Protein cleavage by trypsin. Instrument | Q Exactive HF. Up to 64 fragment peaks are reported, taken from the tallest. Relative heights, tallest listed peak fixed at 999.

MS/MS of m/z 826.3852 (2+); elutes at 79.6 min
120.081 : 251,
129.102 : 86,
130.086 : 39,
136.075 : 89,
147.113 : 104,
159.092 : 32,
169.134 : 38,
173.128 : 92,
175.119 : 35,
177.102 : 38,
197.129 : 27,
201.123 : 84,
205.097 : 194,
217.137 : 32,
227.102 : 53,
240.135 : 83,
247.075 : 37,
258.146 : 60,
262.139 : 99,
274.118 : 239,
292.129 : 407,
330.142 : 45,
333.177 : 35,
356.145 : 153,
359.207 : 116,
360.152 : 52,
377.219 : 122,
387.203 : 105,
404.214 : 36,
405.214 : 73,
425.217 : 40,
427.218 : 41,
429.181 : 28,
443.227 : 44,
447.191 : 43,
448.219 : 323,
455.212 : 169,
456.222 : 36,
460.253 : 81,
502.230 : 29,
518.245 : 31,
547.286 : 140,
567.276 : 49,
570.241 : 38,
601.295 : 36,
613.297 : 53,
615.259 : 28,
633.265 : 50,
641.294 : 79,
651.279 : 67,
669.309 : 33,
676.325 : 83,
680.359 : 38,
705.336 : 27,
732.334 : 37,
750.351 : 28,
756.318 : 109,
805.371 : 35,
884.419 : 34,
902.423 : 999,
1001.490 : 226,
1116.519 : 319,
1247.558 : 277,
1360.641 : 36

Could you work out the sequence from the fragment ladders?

A precursor at m/z 826.3852 with charge 2+ means a neutral mass of 1650.756 Da.

Reading from the C-terminal end, the y series starts at water plus a proton (19.018):
y1 147.113: +128.095 = K
y2 262.139: +115.026 = D
y3 448.219: +186.080 = W
y4 547.286: +99.067 = V
y5 676.325: +129.039 = E
y6 805.371: +129.046 = E
y7 902.423: +97.052 = P
y8 1001.490: +99.067 = V
y9 1116.519: +115.029 = D
y10 1247.558: +131.039 = M
y11 1360.641: +113.083 = L/I
From the last y ion up to MH+: 291.12 = tentatively Q + Y, order unknown

b series, read from the N-terminus, beginning at a proton (1.007):
b2 205.097: +204.090 = tentatively F + G, order unknown
b3 292.129: +87.032 = S
b4 405.214: +113.085 = L/I
b6 651.279: +246.065 = tentatively D + M, order unknown
b7 750.351: +99.072 = V

These steps get as far as (204.090 Da)SLMDVPEEVWDK, leaving the gaps open. L is written for L/I.

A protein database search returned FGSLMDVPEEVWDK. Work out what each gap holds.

The gap of 204.090 is FG, calculated 204.090.
Calculated mass 1650.760 Da; observed 1650.756 Da.

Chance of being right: 0.99
Fragment assignments: 147.113 = y1 +K | 262.139 = y2 +D | 448.219 = y3 +W | 547.286 = y4 +V | 676.325 = y5 +E | 805.371 = y6 +E | 902.423 = y7 +P | 1001.490 = y8 +V | 1116.519 = y9 +D | 1247.558 = y10 +M | 1360.641 = y11 +L | 205.097 = b2 +FG | 292.129 = b3 +S | 405.214 = b4 +L | 651.279 = b6 +MD | 750.351 = b7 +V | 129.102 = y1-H2O | 130.086 = y1-NH3 | 884.419 = y7-H2O | 274.118 = b3-H2O | 387.203 = b4-H2O | 518.245 = b5-H2O | 633.265 = b6-H2O | 732.334 = b7-H2O | 177.102 = a2 | 377.219 = a4 | 169.134 = internal-VP-CO | 173.128 = internal-SL-CO | 197.129 = internal-VP | 201.123 = internal-SL | 227.102 = internal-PE | 240.135 = internal-GSL-H2O | 247.075 = internal-MD | 258.146 = internal-GSL | 356.145 = internal-PEE | 447.191 = internal-SLMD | 455.212 = internal-VPEE | 641.294 = internal-PEEVW | 756.318 = internal-PEEVWD | 120.081 = imm(F) | 159.092 = imm(W)